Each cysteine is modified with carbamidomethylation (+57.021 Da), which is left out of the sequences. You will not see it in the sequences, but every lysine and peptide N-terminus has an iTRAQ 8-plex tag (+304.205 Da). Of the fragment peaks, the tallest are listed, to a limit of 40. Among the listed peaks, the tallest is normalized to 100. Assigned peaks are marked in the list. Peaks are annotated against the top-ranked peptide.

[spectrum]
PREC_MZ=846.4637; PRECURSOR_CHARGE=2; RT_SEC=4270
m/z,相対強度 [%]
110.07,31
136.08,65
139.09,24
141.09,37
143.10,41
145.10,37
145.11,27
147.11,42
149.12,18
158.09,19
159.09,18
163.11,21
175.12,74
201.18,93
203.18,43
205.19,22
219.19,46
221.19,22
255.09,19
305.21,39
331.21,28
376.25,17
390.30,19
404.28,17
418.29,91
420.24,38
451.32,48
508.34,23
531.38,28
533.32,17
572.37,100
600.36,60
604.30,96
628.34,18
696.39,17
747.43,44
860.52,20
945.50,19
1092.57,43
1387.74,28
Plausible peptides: not identified

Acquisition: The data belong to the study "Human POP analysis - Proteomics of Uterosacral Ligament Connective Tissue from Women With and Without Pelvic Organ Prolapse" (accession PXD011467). The sample was prepared from Homo sapiens. Experimental condition: material: uterosacral ligament connective tissue. Digestion enzyme: trypsin. The mass spectrometer was Q Exactive.